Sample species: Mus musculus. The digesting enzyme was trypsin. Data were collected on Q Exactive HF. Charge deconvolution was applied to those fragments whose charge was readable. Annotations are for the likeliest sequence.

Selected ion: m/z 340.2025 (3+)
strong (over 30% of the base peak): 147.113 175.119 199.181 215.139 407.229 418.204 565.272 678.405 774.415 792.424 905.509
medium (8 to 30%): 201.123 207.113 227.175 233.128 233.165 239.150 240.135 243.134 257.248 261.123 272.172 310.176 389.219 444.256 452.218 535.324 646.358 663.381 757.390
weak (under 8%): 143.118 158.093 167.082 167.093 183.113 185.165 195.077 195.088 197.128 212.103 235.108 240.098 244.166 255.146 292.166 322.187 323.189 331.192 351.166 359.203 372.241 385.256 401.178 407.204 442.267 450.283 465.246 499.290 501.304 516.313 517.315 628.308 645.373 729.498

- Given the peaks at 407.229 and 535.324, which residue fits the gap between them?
  The gap amounts to 128.095; the matching residue is lysine (K) at residue mass 128.095.

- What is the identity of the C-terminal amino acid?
  K = lysine.

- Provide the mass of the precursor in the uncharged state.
  Neutral mass: 1017.586 Da; formula: (m/z − 1.00728) × 3.

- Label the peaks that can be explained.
  407.229 y3
774.415 y6-H2O
905.509 y7
792.424 y6
199.181 a2
147.113 y1
215.139 int. LE-CO
444.256 y7-H2O 2+
663.381 y5
535.324 y4
646.358 y5-NH3
233.128 int. PY-CO
310.176 y2
243.134 int. LE
261.123 int. PY
227.175 b2
389.219 y3-H2O
517.315 y4-H2O
292.166 y2-H2O
499.290 int. LEQK

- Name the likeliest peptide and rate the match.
  LLEQKPYK (almost certain)

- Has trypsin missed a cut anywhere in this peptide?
  Zero missed sites.